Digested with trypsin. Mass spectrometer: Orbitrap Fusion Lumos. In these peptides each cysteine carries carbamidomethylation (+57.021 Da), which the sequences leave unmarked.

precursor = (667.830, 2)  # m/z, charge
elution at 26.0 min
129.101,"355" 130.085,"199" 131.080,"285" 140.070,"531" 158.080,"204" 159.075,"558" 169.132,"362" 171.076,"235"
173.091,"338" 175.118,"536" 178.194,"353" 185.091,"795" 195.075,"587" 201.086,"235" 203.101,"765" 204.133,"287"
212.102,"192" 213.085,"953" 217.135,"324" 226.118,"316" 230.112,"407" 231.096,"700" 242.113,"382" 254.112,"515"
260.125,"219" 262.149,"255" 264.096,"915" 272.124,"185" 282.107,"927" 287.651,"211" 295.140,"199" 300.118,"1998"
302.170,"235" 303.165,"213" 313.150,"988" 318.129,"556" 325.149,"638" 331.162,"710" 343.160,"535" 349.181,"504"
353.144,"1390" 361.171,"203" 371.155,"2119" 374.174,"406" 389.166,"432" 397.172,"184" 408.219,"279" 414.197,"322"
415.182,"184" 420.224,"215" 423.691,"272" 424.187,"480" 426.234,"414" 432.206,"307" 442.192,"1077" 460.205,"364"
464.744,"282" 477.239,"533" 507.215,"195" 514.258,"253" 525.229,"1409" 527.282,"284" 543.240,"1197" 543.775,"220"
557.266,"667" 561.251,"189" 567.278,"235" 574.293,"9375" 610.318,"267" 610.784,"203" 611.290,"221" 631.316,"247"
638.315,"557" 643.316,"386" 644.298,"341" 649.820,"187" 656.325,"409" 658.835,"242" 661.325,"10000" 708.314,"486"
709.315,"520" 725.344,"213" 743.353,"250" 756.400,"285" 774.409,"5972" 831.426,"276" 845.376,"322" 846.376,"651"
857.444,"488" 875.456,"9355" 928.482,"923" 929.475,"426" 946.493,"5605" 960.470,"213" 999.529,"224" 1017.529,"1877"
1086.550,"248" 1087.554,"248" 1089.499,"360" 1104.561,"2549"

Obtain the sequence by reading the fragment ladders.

Taking the precursor at m/z 667.830 with its charge of 2+, we get a neutral mass of 1333.645 Da.

For the y series, read from the C-terminus and start from water plus a proton (19.018):
y1 175.118: +156.100 = R
y2 262.149: +87.031 = S
y3 349.181: +87.032 = S
y4 420.224: +71.043 = A
y5 477.239: +57.015 = G
y6 574.293: +97.054 = P
y7 661.325: +87.032 = S
y8 774.409: +113.084 = L/I
y9 875.456: +101.047 = T
y10 946.493: +71.037 = A
y11 1017.529: +71.036 = A
y12 1104.561: +87.032 = S
Difference between MH+ and the last y ion: 230.09 = maybe E + T, or M + V; order not shown

The b-ion series, read from the N-terminus, with a start of 1.007 (one proton):
b2 231.096: +230.089 = maybe E + T; order not shown
b3 318.129: +87.033 = S
b4 389.166: +71.037 = A
b5 460.205: +71.039 = A
b6 561.251: +101.046 = T

Together the steps give [gap 230.089]SAATLSPGASSR, with each open stretch written as its mass. Mass does not tell L from I, so L stands for either.

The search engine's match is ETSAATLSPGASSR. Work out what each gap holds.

230.089 = ET (calculated 230.090)
Its calculated mass is 1333.647 Da, and the precursor gives 1333.645.

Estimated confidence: 0.99
Peak labels: 131.080: int SA-CO; 159.075: int SA; 173.091: int AT; 175.118: y1; 185.091: int SP; 203.101: a2; 212.102: int SAA-H2O; 213.085: b2-H2O; 226.118: int PGA; 230.112: int SAA; 231.096: b2; 242.113: int SPG; 260.125: int TSA; 262.149: y2; 300.118: b3-H2O; 302.170: int TLS; 313.150: int SPGA; 318.129: b3; 331.162: y7 2+; 349.181: y3; 361.171: a4; 371.155: b4-H2O; 389.166: b4; 420.224: y4; 432.206: a5; 442.192: b5-H2O; 460.205: b5; 464.744: y10-H2O 2+; 477.239: y5; 543.240: b6-H2O; 543.775: y12-H2O 2+; 557.266: y6-NH3; 561.251: b6; 574.293: y6; 643.316: y7-H2O; 644.298: y7-NH3; 656.325: b7-H2O; 661.325: y7; 743.353: b8-H2O; 756.400: y8-H2O; 774.409: y8; 857.444: y9-H2O; 875.456: y9; 928.482: y10-H2O; 929.475: y10-NH3; 946.493: y10; 999.529: y11-H2O; 1017.529: y11; 1086.550: y12-H2O; 1087.554: y12-H2O M+1; 1104.561: y12